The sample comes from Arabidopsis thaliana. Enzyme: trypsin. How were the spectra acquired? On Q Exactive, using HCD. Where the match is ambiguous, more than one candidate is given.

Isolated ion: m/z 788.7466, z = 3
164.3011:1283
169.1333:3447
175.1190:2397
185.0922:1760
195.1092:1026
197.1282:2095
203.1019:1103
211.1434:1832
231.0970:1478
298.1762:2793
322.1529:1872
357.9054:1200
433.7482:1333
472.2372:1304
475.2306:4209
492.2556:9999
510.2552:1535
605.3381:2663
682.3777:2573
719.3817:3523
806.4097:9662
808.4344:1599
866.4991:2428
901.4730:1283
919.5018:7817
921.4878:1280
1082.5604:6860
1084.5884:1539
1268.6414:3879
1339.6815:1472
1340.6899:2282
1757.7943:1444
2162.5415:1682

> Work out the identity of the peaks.
y1+ +R	175.12
y4+ +PGY	492.26
y5+ +L	605.34
y6+ +N	719.38
y7+ +S	806.41
y8+ +L	919.50
y9+ +Y	1082.56
y10+ +W	1268.64
y11+ +A	1339.68
b2+ +ET	231.10
y4-NH3+	475.23
b5-H2O+	510.26
a2+	203.10
PV-CO internal	169.13
SP internal	185.09
PV internal	197.13
PL internal	211.14
TPV internal	298.18
PVTSS internal	472.24
y11+ isotope	1340.69

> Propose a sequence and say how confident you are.
ETPVTSSPLIAWYLSNLPGYR
Estimated confidence: 99%

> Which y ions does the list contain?
y1, y4, y5, y6, y7, y8, y9, y10 and y11.

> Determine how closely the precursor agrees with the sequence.
Taking 788.7460 as the calculated m/z, the error equals +0.8 ppm.

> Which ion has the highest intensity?
The identity of the m/z 492.2556 peak is y4+: the last 4 residues (PGYR), charge 1+.